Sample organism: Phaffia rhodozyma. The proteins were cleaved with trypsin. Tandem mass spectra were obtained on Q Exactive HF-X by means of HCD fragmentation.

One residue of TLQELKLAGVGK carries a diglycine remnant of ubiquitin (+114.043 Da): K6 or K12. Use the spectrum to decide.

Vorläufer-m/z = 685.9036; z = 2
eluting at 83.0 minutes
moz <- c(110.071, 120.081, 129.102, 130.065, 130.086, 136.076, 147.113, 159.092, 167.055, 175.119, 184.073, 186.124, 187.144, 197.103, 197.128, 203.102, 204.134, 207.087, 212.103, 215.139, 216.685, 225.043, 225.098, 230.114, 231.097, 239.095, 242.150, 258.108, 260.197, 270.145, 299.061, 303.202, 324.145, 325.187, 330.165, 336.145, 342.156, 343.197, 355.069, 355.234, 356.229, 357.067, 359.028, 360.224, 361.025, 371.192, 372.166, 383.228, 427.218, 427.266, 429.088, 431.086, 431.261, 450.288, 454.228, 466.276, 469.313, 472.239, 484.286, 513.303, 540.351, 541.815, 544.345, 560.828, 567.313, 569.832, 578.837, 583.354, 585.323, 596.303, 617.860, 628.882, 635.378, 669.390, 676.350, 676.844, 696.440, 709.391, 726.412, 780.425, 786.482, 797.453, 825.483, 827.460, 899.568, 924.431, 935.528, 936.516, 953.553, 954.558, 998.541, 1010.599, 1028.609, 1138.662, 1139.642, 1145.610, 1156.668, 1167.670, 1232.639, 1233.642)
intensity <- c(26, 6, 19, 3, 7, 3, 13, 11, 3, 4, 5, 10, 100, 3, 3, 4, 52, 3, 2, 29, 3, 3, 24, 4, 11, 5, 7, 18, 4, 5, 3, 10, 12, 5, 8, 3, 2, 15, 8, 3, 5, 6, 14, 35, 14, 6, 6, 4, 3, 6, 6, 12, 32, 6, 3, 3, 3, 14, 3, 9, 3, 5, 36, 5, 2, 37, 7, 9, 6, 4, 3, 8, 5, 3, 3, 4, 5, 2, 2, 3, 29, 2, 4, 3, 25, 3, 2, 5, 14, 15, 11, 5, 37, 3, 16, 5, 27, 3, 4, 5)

The site turns out to be K6: TLQELK(+114.04)LAGVGK. The fragment evidence, y2 at 204.134, y4 at 360.224 and y6 at 544.345, agrees with K6 but not with K12.

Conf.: 99%
Peak annotations: a2 at 187.144, y2 at 204.134, y10-H2O++ at 569.832, y9 at 1028.609, y6 at 544.345, y4 at 360.224, y5 at 431.261, y7 at 786.482, b2 at 215.139, y10 at 1156.668, y8 at 899.568, y1-H2O at 129.102, int QE at 258.108, y10-NH3 at 1139.642, b3 at 343.197, b4 at 472.239, y1 at 147.113, y3 at 303.202, y2-H2O at 186.124, y1-NH3 at 130.086, y10++ at 578.837, int LQ at 242.150, int LQE at 371.192, int K(+114.04)LA at 427.266, b5 at 585.323, y8++ at 450.288, y11++ at 635.378, int LK(+114.04) at 356.229, b3-H2O at 325.187, y9-H2O at 1010.599, int QE-CO at 230.114, int LK(+114.04)LA at 540.351, y10-H2O at 1138.662, b4-H2O at 454.228, b6 at 827.460, b2-H2O at 197.128, int K(+114.04)LAG at 484.286, b10 at 1167.670, int LK(+114.04)L at 469.313, b5-H2O at 567.313